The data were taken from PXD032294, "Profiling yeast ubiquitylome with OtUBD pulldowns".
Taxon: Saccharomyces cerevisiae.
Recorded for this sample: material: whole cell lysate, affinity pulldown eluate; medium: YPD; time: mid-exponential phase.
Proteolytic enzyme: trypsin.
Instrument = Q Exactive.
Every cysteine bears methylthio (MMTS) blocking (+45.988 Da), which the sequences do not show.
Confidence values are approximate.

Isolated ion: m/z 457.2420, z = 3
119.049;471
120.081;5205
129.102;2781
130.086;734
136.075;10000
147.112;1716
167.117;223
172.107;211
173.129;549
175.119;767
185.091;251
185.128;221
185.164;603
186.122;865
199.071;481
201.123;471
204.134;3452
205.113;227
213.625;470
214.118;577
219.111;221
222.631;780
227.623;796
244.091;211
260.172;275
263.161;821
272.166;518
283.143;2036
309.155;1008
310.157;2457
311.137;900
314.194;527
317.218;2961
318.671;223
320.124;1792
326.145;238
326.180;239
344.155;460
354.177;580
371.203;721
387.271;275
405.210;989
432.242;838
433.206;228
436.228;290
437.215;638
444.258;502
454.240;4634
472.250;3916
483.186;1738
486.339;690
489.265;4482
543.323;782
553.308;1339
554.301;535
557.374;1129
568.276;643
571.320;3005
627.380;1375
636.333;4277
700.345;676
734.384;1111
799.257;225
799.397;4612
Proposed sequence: KGGQTVYFGDIGK (99%)
Mods: none; Formula: C62H96N16O19; Calculated mass: 1368.7038 Da; Error: +0.3 ppm; Cleavages seen: 10 of 12; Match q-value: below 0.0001; Source protein: Protein SNQ2 (SNQ2, P32568); Residues: 1069-1081; Species: Saccharomyces cerevisiae; Order not shown by the fragments: K1-G2, G3-Q4
Peak assignments: 136.075 [imm. Y], 120.081 [imm. F], 454.240 [b(5)-H2O], 799.397 [y(7)], 489.265 [y(5)], 636.333 [y(6)], 472.250 [b(5)], 204.134 [y(2)], 571.320 [b(6)], 317.218 [y(3)], 129.102 [y(1)-H2O], 310.157 [y(6)-NH3(2+)], 283.143 [internal YF-CO], 320.124 [internal FGD], 483.186 [internal YFGD], 147.112 [y(1)], 553.308 [b(6)-H2O], 734.384 [b(7)], 311.137 [internal YF], 186.122 [b(2)], 432.242 [y(4)], 227.623 [b(5)-H2O(2+)], 543.323 [a(6)], 130.086 [y(1)-NH3], 371.203 [b(4)], 354.177 [b(4)-NH3], 173.129 [internal TV-CO], 444.258 [a(5)], 201.123 [internal TV], 344.155 [internal GGQT], 433.206 [internal FGDI], 318.671 [y(6)(2+)]